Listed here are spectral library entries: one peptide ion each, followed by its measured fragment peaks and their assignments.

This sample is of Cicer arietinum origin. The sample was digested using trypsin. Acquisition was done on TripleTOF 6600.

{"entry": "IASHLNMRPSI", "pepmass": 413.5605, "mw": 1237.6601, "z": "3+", "msms": [[1238.662,255,"precursor"],[1125.579,999,"y10"],[1107.567,240,"b10"],[1090.542,33,"b10-NH3"],[1054.545,298,"y9"],[1045.519,33],[1011.474,109],[967.511,229,"y8"],[967.503,28],[923.452,27],[898.398,22],[854.430,11],[841.421,22],[830.452,460,"y7"],[812.447,15,"y7-H2O"],[810.399,60],[783.368,33],[739.371,22],[728.323,28],[717.369,430,"y6"],[700.340,38,"y6-NH3"],[642.380,230],[604.287,33],[603.328,115,"y5"],[597.312,22],[554.789,66],[524.253,27],[516.314,28],[507.260,44],[506.748,19],[497.759,33],[472.286,44,"y4"],[427.719,27],[409.220,104,"b4"],[391.202,27],[381.221,44,"a4"],[343.230,44],[338.178,54,"SHL internal"],[320.172,33,"SHL-H2O internal"],[316.186,135,"y3"],[300.158,33],[296.134,165,"ASH internal"],[278.126,33,"ASH-H2O internal"],[260.116,92],[251.152,44,"HL internal"],[227.173,27],[225.100,147],[201.119,16],[199.183,58],[197.104,28],[185.131,48,"b2"],[157.133,155,"a2"],[147.116,22],[136.081,17],[131.083,16],[110.071,98,"immonium H"]]}
Assignment confidence: 99%

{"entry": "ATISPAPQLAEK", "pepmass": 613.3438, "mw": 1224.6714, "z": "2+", "msms": [[1053.593,79,"y10"],[1012.525,11],[955.494,11],[950.495,17],[940.506,498,"y9"],[922.502,41,"y9-H2O"],[914.527,11],[885.429,34],[853.478,999,"y8"],[794.428,17],[794.380,11],[778.414,29],[756.424,124,"y7"],[707.374,69],[685.389,497,"y6"],[667.373,30,"y6-H2O"],[665.368,23],[594.333,23],[578.334,45],[566.304,17],[539.281,41,"PQLAE internal"],[507.294,73,"PAPQL internal"],[506.269,68],[470.759,85,"y9 2+"],[460.274,57,"y4"],[427.243,185,"y8 2+"],[410.240,62,"APQL internal"],[402.983,28],[394.210,39,"PAPQ internal"],[373.206,156,"b4"],[357.063,119],[356.068,39],[355.195,88,"b4-H2O"],[355.070,45],[347.189,68,"y3"],[345.210,56,"a4"],[339.207,62],[328.183,45],[310.177,47],[302.170,34,"TIS internal"],[297.156,28,"APQ internal"],[286.175,48,"b3"],[283.052,28],[268.166,198,"b3-H2O"],[256.130,54,"SPA internal"],[240.172,39],[238.122,39],[226.121,51,"PQ internal"],[221.084,28],[215.140,28,"TI internal"],[201.124,143,"IS internal"],[187.146,68,"TI-CO internal"],[173.125,55],[173.095,51,"b2"],[169.096,62,"PA internal"],[145.096,85,"a2"],[130.083,34],[129.099,28],[127.086,23],[115.086,23]]}
Assignment confidence: 99%

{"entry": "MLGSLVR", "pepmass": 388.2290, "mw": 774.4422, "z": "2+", "msms": [[698.421,11],[663.343,26],[654.393,24],[644.412,397,"y6"],[531.325,999,"y5"],[529.668,21],[514.308,10,"y5-NH3"],[513.314,47,"y5-H2O"],[474.303,63,"y4"],[379.225,11,"precursor-H2O 2+"],[371.229,125,"LGSL internal"],[364.229,13],[357.214,13,"GSLV internal"],[302.154,26,"b3"],[283.172,12],[274.190,14,"y2"],[258.146,22,"LGS internal"],[257.160,11,"y2-NH3"],[245.132,171,"b2"],[240.135,19,"LGS-H2O internal"],[217.137,512,"a2"],[177.114,29],[175.119,46,"y1"],[172.115,99],[133.085,43],[104.052,170,"immonium M"]]}
Assignment confidence: 99%